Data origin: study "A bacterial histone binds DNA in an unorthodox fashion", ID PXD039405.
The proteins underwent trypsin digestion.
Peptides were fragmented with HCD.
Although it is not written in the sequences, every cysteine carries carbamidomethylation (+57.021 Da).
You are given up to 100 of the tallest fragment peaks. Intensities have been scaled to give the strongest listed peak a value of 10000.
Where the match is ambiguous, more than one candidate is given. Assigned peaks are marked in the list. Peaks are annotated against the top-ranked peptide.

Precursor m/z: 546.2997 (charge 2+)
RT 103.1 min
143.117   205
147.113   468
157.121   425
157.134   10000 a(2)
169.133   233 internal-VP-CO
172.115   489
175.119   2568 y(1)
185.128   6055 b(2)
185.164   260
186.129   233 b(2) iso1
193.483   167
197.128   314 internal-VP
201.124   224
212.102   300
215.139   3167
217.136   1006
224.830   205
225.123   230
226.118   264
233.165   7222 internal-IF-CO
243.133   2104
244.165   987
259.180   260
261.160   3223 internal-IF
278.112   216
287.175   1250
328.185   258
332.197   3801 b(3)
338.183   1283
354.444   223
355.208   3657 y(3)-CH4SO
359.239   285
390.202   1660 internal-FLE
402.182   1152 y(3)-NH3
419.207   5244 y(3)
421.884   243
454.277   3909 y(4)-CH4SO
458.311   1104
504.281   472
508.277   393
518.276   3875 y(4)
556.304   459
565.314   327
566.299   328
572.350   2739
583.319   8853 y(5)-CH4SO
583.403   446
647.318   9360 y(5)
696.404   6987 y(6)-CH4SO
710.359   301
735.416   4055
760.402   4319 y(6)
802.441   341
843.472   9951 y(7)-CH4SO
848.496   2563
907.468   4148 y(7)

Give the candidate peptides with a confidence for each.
{"AIFLEVPM[Oxidation]R": "confident, 99%"}
Probable second peptide in the scan: ELLYNVAIR (2+, m/z 545.82): b(2) 243.133, y(3) 359.239, y(4) 458.311, y(5) 572.350, y(6) 735.416, y(7) 848.496